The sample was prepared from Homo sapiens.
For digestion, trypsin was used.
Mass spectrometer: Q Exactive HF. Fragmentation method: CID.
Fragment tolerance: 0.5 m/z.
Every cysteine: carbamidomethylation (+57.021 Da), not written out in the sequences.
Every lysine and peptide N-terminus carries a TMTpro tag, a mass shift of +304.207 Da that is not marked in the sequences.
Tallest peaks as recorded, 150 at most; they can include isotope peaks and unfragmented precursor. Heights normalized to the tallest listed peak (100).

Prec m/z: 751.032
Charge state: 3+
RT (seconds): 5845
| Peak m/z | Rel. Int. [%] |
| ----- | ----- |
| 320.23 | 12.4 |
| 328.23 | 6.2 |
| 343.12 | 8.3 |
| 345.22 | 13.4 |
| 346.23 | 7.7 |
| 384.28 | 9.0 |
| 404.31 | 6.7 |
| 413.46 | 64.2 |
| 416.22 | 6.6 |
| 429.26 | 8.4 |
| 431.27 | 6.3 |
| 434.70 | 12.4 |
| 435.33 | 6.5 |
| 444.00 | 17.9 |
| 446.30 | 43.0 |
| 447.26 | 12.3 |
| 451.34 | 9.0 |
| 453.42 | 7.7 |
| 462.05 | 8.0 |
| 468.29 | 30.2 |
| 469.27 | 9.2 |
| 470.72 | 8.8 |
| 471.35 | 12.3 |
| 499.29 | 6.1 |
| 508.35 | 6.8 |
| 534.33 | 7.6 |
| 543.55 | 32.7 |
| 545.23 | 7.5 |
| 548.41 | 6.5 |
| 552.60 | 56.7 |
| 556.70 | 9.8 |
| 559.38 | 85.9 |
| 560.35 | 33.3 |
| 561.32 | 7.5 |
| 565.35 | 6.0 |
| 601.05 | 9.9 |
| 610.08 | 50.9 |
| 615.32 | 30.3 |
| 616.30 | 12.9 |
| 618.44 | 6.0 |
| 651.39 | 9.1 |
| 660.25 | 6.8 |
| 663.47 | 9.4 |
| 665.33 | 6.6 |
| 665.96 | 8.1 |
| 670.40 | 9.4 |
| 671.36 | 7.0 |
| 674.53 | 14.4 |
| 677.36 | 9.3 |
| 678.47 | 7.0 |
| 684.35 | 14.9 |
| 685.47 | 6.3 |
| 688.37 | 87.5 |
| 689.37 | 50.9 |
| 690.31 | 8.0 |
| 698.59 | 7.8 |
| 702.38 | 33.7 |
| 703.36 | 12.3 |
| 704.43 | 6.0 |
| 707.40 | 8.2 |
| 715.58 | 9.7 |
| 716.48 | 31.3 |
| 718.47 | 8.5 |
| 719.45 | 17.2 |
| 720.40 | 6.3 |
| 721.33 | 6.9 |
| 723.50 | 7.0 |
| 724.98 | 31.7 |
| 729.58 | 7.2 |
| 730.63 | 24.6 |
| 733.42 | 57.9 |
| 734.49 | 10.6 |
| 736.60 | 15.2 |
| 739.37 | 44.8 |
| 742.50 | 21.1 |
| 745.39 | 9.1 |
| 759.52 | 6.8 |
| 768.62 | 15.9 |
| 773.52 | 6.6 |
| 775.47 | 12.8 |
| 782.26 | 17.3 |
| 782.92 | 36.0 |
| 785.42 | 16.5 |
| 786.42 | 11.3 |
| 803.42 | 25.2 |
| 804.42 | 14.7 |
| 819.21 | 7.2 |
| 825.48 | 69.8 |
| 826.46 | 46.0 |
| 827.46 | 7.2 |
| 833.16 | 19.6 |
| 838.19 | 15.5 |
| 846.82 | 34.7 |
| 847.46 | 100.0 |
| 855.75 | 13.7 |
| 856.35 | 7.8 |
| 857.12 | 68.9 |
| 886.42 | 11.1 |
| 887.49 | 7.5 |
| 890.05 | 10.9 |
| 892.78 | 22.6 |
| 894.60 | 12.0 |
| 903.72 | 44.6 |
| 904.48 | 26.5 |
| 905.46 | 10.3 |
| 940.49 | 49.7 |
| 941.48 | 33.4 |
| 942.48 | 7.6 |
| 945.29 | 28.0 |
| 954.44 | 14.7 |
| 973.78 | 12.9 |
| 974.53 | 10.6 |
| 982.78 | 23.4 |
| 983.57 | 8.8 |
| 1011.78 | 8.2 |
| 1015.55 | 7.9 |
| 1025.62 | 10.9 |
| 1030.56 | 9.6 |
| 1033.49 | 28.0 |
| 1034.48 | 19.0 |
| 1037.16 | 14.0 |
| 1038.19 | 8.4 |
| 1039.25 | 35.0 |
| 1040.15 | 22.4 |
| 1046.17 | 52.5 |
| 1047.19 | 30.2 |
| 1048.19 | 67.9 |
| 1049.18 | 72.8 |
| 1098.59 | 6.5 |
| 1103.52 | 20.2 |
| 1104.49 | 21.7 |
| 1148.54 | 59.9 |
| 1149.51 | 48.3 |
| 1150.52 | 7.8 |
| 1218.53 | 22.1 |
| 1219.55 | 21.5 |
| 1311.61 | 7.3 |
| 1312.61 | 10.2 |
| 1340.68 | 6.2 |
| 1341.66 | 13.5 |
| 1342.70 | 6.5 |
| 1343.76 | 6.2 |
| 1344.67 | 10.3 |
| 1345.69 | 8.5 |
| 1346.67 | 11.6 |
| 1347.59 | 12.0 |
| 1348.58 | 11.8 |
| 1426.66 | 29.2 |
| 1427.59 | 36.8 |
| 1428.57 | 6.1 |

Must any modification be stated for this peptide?
No modifications to list.

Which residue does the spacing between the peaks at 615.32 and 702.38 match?
The observed gap, 87.06, agrees with the residue mass of serine (S), 87.03.

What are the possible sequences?
YFSTTEDYDHEITGLR
Estimated probability: 0.99

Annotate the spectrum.
mz,ion
345.22,y3
446.30,y4
559.38,y5
688.37,y6
825.48,y7
413.46,y7++
940.49,y8
470.72,y8++
1103.52,y9
552.60,y9++
1218.53,y10
610.08,y10++
1347.59,y11
674.53,y11++
724.98,y12++
468.29,b1
615.32,b2
702.38,b3
803.42,b4
1033.49,b6
1148.54,b7
1311.61,b8
1426.66,b9
782.26,b10++
846.82,b11++
903.72,b12++
1039.25,b15++
328.23,y3-NH3
429.26,y4-NH3
670.40,y6-H2O
665.33,y11-H2O++
684.35,b3-H2O
785.42,b4-H2O
886.42,b5-H2O
1015.55,b6-H2O
894.60,b12-H2O++
775.47,y13++ or a4
447.26,y4 iso1
469.27,b1 iso1
560.35,y5 iso1
616.30,b2 iso1
685.47,b3-H2O iso1
689.37,y6 iso1
703.36,b3 iso1
804.42,b4 iso1
826.46,y7 iso1
887.49,b5-H2O iso1
941.48,y8 iso1
1034.48,b6 iso1
1149.51,b7 iso1
1348.58,y11 iso1

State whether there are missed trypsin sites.
None were missed.